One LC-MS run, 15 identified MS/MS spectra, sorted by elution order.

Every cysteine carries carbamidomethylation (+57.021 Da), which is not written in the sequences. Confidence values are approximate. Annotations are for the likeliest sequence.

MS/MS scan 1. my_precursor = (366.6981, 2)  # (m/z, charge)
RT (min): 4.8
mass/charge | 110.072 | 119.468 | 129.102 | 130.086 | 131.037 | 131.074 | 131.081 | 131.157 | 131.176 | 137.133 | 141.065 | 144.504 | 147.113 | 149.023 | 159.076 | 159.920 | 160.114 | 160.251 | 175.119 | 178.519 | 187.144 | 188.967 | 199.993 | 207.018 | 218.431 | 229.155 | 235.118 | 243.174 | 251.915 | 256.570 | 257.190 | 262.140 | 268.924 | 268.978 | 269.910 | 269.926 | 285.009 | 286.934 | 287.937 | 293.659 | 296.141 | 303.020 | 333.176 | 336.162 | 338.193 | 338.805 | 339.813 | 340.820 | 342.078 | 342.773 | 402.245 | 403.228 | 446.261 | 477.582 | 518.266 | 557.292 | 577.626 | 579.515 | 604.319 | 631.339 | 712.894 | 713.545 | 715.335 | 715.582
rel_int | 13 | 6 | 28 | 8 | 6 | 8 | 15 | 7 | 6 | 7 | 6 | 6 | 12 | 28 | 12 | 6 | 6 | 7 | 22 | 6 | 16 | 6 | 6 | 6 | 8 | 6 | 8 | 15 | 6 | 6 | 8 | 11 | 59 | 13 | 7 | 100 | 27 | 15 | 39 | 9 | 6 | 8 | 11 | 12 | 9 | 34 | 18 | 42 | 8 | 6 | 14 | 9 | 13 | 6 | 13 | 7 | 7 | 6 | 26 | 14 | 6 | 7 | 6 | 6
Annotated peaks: 129.10: y1-H2O, 130.09: y1-NH3, 131.08: a2, 141.07: b2-H2O, 147.11: y1, 159.08: b2, 262.14: y2, 333.18: y3, 446.26: y4, 557.29: y5-NH3, 631.34: y6
Proposed peptides: {"TGQLADK": "90%"}
Calculated mass: 731.3814 Da | Observed mass: 731.382 Da

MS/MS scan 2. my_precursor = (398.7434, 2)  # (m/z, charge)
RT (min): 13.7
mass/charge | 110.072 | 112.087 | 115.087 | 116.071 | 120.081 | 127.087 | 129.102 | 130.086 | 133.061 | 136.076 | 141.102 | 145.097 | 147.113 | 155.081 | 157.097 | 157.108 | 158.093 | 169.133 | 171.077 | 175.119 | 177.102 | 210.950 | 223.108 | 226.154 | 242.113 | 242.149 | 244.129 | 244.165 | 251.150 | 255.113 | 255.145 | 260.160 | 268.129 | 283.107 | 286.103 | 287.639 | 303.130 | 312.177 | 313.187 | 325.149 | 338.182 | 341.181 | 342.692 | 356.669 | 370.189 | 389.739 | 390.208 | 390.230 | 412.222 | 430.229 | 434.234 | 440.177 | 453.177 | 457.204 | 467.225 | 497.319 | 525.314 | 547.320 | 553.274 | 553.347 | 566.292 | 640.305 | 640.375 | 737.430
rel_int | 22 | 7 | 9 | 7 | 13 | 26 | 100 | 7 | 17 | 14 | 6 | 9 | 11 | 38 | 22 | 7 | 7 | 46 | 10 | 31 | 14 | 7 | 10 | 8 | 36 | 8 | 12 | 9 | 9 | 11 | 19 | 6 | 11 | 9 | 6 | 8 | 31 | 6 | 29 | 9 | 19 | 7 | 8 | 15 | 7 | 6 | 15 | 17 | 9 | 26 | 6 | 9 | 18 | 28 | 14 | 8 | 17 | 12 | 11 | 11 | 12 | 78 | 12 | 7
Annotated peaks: 112.09: R-NH3 immonium, 157.11: y1-H2O, 158.09: y1-NH3, 175.12: y1, 255.15: y2-NH3, 312.18: y6-NH3^2, 389.74: prec-H2O^2, 390.23: prec-NH3^2, 412.22: b4, 497.32: a5, 525.31: b5, 553.35: y5, 640.38: y6
Proposed peptides: {"RSPALPR": "90%"}
Calculated mass: 795.4715 Da | Observed mass: 795.472 Da

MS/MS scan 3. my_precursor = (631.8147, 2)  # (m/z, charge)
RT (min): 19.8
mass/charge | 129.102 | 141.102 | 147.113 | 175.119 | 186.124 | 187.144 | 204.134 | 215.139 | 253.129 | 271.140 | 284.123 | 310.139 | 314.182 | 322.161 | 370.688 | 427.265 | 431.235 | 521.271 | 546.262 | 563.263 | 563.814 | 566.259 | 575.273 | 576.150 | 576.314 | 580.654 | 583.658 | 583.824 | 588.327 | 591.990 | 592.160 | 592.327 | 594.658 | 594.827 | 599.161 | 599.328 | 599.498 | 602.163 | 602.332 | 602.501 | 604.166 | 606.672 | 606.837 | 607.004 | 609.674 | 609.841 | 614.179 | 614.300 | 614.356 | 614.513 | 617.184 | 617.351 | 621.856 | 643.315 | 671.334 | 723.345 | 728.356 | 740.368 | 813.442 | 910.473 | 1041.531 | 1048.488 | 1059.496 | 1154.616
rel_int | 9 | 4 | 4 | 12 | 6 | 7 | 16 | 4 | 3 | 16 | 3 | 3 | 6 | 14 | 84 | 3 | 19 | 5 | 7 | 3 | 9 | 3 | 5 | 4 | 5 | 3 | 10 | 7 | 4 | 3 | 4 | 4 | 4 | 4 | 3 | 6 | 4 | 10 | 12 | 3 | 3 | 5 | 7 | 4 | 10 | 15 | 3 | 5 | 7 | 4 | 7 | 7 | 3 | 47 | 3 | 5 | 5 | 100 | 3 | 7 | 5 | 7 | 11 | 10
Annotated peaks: 129.10: y1-H2O, 147.11: y1, 186.12: y2-H2O, 187.14: a2, 204.13: y2, 215.14: b2, 575.27: y10^2, 1048.49: y9, 1059.50: b9
Proposed peptides: {"LTSDERELDGK": "90%"}
Calculated mass: 1261.6150 Da | Observed mass: 1261.615 Da

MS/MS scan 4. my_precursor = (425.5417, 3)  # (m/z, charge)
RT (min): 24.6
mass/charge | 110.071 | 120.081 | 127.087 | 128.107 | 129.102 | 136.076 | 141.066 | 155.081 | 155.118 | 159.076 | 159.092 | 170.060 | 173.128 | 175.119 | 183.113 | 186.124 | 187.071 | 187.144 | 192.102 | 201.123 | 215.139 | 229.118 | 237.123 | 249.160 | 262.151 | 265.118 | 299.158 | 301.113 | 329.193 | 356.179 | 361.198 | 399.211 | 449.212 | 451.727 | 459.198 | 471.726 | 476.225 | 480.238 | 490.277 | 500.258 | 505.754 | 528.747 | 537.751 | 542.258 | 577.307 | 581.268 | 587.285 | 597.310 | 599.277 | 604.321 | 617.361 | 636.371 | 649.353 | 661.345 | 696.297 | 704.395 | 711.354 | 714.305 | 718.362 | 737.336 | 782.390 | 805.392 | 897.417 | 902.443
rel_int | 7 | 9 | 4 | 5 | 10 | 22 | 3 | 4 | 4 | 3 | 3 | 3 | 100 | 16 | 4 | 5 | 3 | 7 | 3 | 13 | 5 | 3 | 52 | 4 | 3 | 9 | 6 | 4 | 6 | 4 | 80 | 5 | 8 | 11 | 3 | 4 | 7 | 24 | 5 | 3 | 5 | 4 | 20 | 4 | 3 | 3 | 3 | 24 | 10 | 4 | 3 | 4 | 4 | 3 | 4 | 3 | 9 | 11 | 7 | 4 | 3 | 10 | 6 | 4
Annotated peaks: 127.09: GP-CO internal, 155.08: GP internal, 159.09: W immonium, 173.13: a2, 175.12: y1, 183.11: b2-H2O, 201.12: b2, 361.20: y2, 451.73: y7^2, 459.20: y3-NH3, 471.73: y8-NH3^2, 476.23: y3, 480.24: y8^2, 528.75: y9-H2O^2, 537.75: y9^2, 542.26: PSNKD internal, 587.29: y10^2, 604.32: y4, 718.36: y5, 805.39: y6, 902.44: y7
Proposed peptides: {"TVDGPSNKDWR": "99%"}
Calculated mass: 1273.6051 Da | Observed mass: 1273.603 Da

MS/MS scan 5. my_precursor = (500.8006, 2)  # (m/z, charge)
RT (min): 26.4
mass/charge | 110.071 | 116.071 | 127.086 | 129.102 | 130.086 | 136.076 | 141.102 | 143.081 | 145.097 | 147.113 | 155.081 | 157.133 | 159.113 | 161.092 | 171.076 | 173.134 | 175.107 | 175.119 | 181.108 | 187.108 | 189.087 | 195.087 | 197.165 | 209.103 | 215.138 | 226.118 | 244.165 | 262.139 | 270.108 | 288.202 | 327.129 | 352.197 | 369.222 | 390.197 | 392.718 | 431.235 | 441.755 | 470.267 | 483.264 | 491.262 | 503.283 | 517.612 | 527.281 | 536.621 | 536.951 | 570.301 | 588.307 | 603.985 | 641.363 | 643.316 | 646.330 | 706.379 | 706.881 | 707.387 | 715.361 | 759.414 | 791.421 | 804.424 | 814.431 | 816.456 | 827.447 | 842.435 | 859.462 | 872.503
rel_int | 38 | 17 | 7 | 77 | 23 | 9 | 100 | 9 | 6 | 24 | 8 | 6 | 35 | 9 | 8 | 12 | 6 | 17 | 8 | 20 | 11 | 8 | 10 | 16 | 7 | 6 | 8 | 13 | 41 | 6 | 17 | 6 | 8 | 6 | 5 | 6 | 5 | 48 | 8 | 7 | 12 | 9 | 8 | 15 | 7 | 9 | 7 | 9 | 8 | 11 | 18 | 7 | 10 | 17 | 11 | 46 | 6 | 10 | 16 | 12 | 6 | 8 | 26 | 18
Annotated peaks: 136.08: Y immonium, 175.12: y1, 352.20: y3-NH3, 369.22: y3, 483.26: y4, 646.33: y5, 759.41: y6, 872.50: y7
Proposed peptides: {"KILYNPPR": "90%"}
Calculated mass: 999.5866 Da | Observed mass: 999.587 Da

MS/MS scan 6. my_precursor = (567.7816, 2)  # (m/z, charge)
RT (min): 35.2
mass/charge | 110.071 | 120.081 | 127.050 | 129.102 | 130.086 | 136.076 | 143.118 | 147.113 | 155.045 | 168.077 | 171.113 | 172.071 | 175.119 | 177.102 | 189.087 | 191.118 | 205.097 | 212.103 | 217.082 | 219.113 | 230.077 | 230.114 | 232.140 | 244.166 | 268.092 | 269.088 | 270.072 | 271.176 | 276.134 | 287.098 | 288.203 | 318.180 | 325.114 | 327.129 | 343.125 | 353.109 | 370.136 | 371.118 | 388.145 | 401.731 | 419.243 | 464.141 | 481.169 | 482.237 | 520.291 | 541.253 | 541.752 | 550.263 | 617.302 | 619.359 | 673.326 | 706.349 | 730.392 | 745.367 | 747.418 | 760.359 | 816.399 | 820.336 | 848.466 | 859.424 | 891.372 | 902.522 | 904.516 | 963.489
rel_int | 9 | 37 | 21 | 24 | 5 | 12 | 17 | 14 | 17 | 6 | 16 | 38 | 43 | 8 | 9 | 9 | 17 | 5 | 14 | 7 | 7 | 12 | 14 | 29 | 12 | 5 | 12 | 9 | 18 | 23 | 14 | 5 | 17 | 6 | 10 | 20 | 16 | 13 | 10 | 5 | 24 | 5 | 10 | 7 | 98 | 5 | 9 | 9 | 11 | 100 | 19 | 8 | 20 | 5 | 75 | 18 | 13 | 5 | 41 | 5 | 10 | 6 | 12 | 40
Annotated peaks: 155.05: b2-NH3, 172.07: b2, 175.12: y1, 189.09: DT-CO internal, 212.10: TQ-H2O internal, 217.08: DT internal, 230.08: ND internal, 230.11: TQ internal, 269.09: b3-H2O, 270.07: b3-NH3, 271.18: y2-NH3, 287.10: b3, 288.20: y2, 370.14: b4-H2O, 371.12: b4-NH3, 388.15: b4, 419.24: y3, 520.29: y4, 619.36: y5, 730.39: y6-NH3, 747.42: y6, 848.47: y7, 963.49: y8
Proposed peptides: {"GNDTQVTMIR": "99%"}
Calculated mass: 1133.5499 Da | Observed mass: 1133.549 Da

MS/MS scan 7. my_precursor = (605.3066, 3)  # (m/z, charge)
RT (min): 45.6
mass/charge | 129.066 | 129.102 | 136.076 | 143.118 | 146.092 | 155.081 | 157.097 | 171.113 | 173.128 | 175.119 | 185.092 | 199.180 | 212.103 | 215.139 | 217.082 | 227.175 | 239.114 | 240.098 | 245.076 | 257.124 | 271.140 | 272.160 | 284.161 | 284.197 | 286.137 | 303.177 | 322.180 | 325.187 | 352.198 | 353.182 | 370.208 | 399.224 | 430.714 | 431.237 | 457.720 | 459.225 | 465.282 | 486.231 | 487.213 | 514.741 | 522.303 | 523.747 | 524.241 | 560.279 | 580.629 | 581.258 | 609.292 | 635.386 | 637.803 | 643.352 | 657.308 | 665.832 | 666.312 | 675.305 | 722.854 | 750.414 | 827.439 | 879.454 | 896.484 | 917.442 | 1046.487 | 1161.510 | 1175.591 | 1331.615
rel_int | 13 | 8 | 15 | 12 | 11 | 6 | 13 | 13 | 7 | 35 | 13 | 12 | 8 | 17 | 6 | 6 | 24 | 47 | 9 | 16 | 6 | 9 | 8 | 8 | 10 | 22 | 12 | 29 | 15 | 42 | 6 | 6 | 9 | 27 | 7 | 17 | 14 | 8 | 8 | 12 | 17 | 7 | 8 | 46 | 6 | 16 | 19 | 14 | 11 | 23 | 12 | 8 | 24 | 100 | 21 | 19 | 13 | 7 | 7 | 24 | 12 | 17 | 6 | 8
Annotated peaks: 143.12: LG-CO internal, 171.11: LG internal, 175.12: y1, 199.18: IL-CO internal, 217.08: DE-CO internal, 227.18: IL internal, 239.11: b2-H2O, 240.10: b2-NH3, 245.08: DE internal, 257.12: b2, 284.20: ILG internal, 286.14: GLD internal, 303.18: y2, 352.20: b3-H2O, 353.18: b3-NH3, 370.21: b3, 399.22: LGLD internal, 431.24: y3, 459.23: y6^2, 465.28: b4-H2O, 487.21: DEK[+114.0429] internal, 514.74: y7-H2O^2, 522.30: b5-H2O, 523.75: y7^2, 560.28: y4, 581.26: y8^2, 635.39: b6-H2O, 637.80: y9^2, 666.31: y10^2, 675.31: y5, 722.85: y11^2, 750.41: b7-H2O, 879.45: b8-H2O, 917.44: y6, 1046.49: y7, 1161.51: y8, 1331.62: y10
Proposed peptides: {"QQILGLDEK[+114.0429]DEQQR": "99%"}
Calculated mass: 1812.8966 Da | Observed mass: 1812.898 Da

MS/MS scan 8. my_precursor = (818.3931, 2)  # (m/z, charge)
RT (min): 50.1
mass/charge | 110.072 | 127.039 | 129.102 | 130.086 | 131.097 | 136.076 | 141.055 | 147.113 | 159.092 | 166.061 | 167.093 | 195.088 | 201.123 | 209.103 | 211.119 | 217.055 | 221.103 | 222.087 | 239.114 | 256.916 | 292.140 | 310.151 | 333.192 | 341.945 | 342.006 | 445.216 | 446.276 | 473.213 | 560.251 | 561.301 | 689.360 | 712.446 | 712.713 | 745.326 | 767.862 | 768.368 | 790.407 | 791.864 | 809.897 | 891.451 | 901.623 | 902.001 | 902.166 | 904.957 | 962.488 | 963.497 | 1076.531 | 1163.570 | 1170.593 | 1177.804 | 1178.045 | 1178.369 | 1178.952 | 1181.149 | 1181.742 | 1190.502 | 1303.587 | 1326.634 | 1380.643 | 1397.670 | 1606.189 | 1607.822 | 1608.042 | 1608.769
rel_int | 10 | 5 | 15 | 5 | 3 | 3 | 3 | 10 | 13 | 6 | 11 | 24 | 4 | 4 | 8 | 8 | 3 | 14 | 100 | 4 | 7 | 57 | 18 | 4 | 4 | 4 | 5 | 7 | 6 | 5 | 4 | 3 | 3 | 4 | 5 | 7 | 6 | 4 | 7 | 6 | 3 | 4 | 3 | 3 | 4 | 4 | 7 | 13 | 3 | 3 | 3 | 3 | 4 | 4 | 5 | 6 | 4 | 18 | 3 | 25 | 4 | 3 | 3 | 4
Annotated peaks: 110.07: H immonium, 129.10: y1-H2O, 130.09: y1-NH3, 136.08: Y immonium, 147.11: y1, 159.09: W immonium, 209.10: HA internal, 211.12: a2, 221.10: b2-H2O, 239.11: b2, 292.14: b3-H2O, 310.15: b3, 333.19: y2, 445.22: a4, 446.28: y3, 473.21: b4, 560.25: b5, 561.30: y4, 689.36: y5, 745.33: b7, 767.86: y13^2, 768.37: y13^2 M+1, 790.41: y6, 891.45: y7, 962.49: y8, 963.50: y8 M+1, 1076.53: y9, 1163.57: y10, 1190.50: b11, 1303.59: b12, 1326.63: y11, 1380.64: y12-NH3, 1397.67: y12
Proposed peptides: {"THAYSNATTQDLWK": "99%"}
Calculated mass: 1634.7689 Da | Observed mass: 1634.772 Da

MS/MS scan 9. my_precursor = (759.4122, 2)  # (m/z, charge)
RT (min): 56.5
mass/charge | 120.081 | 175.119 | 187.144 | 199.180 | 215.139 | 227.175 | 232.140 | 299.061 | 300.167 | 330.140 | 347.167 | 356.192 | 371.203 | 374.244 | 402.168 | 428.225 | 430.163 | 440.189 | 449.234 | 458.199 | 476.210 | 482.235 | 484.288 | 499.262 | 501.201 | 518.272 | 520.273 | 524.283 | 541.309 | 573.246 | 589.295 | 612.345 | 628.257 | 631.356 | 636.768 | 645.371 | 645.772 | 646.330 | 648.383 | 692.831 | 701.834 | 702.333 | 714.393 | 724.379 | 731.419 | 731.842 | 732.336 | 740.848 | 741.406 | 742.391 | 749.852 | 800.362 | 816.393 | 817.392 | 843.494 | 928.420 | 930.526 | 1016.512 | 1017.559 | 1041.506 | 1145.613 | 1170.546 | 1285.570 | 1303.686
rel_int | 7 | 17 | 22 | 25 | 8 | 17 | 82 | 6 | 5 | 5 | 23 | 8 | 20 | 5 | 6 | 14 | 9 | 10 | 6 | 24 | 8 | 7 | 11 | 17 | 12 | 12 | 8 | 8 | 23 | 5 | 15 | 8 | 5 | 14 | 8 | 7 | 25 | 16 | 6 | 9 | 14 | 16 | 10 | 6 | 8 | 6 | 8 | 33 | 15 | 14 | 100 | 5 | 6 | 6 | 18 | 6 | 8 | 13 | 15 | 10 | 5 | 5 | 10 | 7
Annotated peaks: 187.14: a2, 215.14: b2, 449.23: y5, 520.27: y6, 843.49: y9, 930.53: y10, 1017.56: y11, 1145.61: y12, 1303.69: y14
Proposed peptides: {"TLGTQSSPLLASASGK": "90%"}
Calculated mass: 1516.8097 Da | Observed mass: 1516.810 Da

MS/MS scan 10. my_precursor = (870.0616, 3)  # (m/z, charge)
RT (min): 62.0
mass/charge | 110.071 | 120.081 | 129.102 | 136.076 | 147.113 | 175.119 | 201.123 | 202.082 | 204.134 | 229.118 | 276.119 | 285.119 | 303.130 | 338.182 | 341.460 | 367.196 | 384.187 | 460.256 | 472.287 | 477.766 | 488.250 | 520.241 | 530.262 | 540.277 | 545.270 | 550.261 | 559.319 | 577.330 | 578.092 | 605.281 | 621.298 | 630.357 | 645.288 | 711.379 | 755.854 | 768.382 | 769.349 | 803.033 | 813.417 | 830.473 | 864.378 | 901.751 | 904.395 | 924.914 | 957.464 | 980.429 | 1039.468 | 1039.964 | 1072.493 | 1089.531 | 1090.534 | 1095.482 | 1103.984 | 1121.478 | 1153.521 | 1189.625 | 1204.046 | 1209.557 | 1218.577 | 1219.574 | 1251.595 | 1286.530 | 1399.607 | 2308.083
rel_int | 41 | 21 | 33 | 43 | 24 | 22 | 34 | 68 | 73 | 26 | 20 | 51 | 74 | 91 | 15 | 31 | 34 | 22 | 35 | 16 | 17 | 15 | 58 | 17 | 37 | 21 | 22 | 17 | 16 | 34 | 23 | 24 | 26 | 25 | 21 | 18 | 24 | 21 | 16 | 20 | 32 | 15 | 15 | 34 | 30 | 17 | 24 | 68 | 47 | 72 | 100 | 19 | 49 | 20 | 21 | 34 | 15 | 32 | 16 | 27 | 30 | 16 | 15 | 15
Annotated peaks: 110.07: H immonium, 129.10: y1-H2O, 136.08: Y immonium, 147.11: y1, 201.12: TV internal, 202.08: b2, 204.13: y2, 229.12: VE internal, 285.12: b3-H2O, 303.13: b3, 367.20: y3, 384.19: b4-H2O, 520.24: QIDY internal, 530.26: y4, 605.28: y10^2, 645.29: y5, 769.35: y19^3, 803.03: y20^3, 864.38: prec-NH3^3, 924.91: y15^2, 957.46: y8, 980.43: y16-NH3^2, 1039.47: y17^2, 1039.96: b18^2, 1072.49: y9, 1095.48: y18-NH3^2, 1103.98: y18^2, 1121.48: b19^2, 1153.52: y19^2, 1204.05: y20^2, 1209.56: y10, 1286.53: b11, 1399.61: b12
Proposed peptides: {"SNTVETQHEEMIHDAQIDYYGK": "99%"}
Calculated mass: 2607.1547 Da | Observed mass: 2607.163 Da

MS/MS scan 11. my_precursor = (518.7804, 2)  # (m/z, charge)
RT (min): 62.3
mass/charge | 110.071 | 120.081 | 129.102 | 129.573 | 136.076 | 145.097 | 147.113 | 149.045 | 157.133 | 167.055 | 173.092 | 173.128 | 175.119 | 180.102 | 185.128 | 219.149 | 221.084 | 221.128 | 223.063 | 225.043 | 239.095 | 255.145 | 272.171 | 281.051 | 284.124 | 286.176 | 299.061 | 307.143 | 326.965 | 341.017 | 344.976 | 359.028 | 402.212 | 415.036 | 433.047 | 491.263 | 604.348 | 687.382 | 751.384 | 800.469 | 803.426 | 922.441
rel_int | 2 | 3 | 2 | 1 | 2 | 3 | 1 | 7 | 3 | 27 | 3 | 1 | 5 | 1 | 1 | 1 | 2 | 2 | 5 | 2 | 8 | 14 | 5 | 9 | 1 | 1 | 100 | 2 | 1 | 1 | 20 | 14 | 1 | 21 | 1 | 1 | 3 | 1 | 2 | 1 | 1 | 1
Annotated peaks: 129.10: y1-H2O, 145.10: a2, 147.11: y1, 173.09: b2, 286.18: b3, 307.14: y2, 491.26: y4, 604.35: y5, 687.38: y6-CH4SO, 751.38: y6, 800.47: y7-CH4SO
Proposed peptides: {"TALM[+15.9949]LALCK": "90%"}
Calculated mass: 1035.5457 Da | Observed mass: 1035.546 Da

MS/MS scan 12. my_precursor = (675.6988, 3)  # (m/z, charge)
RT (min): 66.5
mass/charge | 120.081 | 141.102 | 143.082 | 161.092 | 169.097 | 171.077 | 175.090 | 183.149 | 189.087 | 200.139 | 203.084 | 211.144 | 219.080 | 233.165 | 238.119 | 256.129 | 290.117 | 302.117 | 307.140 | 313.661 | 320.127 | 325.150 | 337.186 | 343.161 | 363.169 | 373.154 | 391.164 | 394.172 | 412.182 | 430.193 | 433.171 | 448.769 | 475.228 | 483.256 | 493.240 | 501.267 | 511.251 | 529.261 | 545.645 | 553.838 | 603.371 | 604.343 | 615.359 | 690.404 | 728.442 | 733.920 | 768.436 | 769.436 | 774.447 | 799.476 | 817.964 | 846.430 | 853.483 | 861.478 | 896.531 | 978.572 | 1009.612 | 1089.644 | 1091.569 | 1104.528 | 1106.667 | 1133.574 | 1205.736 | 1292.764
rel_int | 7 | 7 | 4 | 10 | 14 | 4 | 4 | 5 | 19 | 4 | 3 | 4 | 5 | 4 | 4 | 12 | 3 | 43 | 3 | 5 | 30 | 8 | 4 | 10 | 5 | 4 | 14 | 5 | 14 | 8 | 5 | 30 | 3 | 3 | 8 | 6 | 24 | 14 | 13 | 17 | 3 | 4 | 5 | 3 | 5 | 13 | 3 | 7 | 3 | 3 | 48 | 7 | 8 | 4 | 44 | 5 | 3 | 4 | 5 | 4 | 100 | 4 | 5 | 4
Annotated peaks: 141.10: AP-CO internal, 161.09: a2, 169.10: AP internal, 171.08: b2-H2O, 175.09: MA-CO internal, 183.15: PL-CO internal, 189.09: b2, 203.08: MA internal, 211.14: PL internal, 219.08: SM internal, 238.12: PAS-H2O internal, 256.13: PAS internal, 290.12: SMA internal, 302.12: b3-H2O, 320.13: b3, 343.16: PASS internal, 363.17: a4, 373.15: b4-H2O, 391.16: b4, 430.19: PASSS internal, 448.77: y8^2, 529.26: PASSSV internal, 553.84: y10^2, 603.37: y11^2, 615.36: y5, 690.40: y13^2, 728.44: y6, 733.92: y14^2, 769.44: y15^2, 799.48: y7, 817.96: y16^2, 853.48: y17^2, 896.53: y8, 1009.61: y9, 1089.64: y10-NH3, 1106.67: y10, 1205.74: y11, 1292.76: y12
Proposed peptides: {"TSMAPASSSVPLPALNRPTK": "99%"}
Calculated mass: 2024.0725 Da | Observed mass: 2024.075 Da

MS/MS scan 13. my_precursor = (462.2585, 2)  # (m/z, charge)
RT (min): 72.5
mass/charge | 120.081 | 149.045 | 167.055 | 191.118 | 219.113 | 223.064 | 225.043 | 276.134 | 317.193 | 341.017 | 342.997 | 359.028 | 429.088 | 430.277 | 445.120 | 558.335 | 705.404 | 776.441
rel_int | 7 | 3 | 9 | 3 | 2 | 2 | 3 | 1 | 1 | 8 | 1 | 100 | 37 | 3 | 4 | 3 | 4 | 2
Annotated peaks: 120.08: F immonium, 191.12: a2, 219.11: b2, 317.19: y3, 430.28: y4, 558.34: y5, 705.40: y6, 776.44: y7
Proposed peptides: {"FAFQLAAR": "90%"}
Calculated mass: 922.5025 Da | Observed mass: 922.502 Da

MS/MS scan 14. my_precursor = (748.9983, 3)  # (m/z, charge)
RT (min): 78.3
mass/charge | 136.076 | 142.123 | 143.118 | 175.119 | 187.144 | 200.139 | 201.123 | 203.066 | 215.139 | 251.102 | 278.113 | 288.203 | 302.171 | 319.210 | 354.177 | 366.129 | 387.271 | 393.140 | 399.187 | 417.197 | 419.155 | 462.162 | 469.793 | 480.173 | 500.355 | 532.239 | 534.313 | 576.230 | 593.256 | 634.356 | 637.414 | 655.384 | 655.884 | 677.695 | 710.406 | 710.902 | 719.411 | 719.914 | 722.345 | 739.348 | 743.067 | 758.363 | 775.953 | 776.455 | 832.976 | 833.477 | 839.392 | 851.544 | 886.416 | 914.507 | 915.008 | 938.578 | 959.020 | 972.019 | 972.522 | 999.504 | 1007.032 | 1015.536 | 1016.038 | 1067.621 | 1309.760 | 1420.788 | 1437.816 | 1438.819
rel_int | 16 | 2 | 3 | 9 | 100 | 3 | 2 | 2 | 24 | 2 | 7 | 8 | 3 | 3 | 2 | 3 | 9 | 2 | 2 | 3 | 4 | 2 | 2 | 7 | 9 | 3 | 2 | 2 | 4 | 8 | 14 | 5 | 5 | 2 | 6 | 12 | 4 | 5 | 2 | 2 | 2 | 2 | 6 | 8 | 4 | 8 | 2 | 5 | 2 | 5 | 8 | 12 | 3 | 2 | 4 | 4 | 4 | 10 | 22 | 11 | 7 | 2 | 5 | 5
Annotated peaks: 136.08: Y immonium, 175.12: y1, 419.16: b4-H2O, 722.35: y12^2, 739.35: y6, 839.39: y14^2, 886.42: y7, 999.50: y8
Proposed peptides: {"ESYGMYACNGILFNHESPR": "90%"}
Calculated mass: 2243.9728 Da | Observed mass: 2243.973 Da

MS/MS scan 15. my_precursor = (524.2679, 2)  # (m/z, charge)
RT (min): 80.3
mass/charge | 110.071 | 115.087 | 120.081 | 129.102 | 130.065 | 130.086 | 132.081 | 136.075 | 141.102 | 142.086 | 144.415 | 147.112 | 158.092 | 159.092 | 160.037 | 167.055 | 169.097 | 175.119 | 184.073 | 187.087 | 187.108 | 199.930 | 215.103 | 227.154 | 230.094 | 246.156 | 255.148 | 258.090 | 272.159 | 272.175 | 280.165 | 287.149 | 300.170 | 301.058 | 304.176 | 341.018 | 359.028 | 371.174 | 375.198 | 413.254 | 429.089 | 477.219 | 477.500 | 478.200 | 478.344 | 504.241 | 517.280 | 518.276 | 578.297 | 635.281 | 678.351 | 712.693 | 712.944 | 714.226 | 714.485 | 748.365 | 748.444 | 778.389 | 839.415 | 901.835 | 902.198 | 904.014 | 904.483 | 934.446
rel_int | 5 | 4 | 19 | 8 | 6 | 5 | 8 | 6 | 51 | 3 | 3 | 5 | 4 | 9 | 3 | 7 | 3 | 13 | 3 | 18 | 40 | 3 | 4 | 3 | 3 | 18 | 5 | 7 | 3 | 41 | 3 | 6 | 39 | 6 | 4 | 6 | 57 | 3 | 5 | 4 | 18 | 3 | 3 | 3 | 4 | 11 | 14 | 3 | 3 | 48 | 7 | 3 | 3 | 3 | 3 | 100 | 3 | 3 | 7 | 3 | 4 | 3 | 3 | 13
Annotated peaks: 158.09: y1-NH3, 159.09: W immonium, 175.12: y1, 246.16: y2, 272.18: a2, 300.17: b2, 375.20: y3, 413.25: b3, 504.24: y4, 635.28: y5, 748.37: y6, 934.45: y7
Proposed peptides: {"LWLMEEAR": "99%"}
Calculated mass: 1046.5219 Da | Observed mass: 1046.521 Da

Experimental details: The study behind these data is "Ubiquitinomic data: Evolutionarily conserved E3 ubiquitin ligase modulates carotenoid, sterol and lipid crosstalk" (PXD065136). The sample was taken from Phaffia rhodozyma. The study asks how the E3 ubiquitin ligase PTR1 regulates carotenoid, sterol and lipid metabolism in the astaxanthin-producing yeast Xanthophyllomyces dendrorhous. Ubiquitinated peptides from wild-type strain CBS 6938 cells were compared with those from a PTR1-disrupted mutant. Conditions of this sample: strain: CBS 6938; material: cells; time: 12 h culture; extract: K-ε-GG ubiquitin remnant peptide enrichment. Peptides were produced with trypsin as the protease. Fragment spectra were generated by HCD and measured on Q Exactive HF-X.